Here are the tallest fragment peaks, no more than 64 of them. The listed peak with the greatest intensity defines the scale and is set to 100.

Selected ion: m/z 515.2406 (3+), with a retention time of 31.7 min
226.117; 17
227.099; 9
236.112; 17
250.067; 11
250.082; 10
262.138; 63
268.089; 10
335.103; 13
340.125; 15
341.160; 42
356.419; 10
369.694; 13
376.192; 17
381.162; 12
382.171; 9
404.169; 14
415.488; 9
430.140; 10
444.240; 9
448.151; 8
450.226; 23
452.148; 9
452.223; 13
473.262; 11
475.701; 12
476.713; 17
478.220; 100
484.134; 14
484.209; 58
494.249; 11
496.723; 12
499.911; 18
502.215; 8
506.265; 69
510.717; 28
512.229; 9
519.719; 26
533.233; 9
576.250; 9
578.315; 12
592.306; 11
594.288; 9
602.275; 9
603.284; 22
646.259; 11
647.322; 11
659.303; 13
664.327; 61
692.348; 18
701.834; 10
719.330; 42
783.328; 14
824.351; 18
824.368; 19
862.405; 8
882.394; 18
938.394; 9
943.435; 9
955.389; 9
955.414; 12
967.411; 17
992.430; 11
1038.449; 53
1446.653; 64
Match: PGWHIEC[Carbamidomethyl]SAMIDK, 0.99
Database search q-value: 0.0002
From protein: Cysteine--tRNA ligase (cysS, B8GZS3)
Position in protein: 205-217
Species: Caulobacter vibrioides
Observed mass: 1542.700 Da
Stretches of unproven order: G2-W3, I5-E6, M10-I11, D12-K13
Ion assignments:
m/z 262.138: y2
m/z 341.160: b3
m/z 404.169: y7-NH3++
m/z 448.151: int. EC[Carbamidomethyl]SA
m/z 450.226: a4
m/z 478.220: b4
m/z 484.209: b8++
m/z 494.249: int. GWHI
m/z 506.265: y4
m/z 510.717: b9-H2O++
m/z 519.719: b9++
m/z 576.250: b10-H2O++
m/z 602.275: y10++
m/z 664.327: y6
m/z 824.368: y7
m/z 967.411: b8
m/z 1038.449: b9
m/z 1446.653: y12

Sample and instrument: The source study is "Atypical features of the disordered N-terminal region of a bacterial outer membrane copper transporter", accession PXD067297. Species: Caulobacter vibrioides NA1000. The sample: strain: NA1000; medium: PYE. The digesting enzyme was trypsin. The peptides were measured on timsTOF Pro.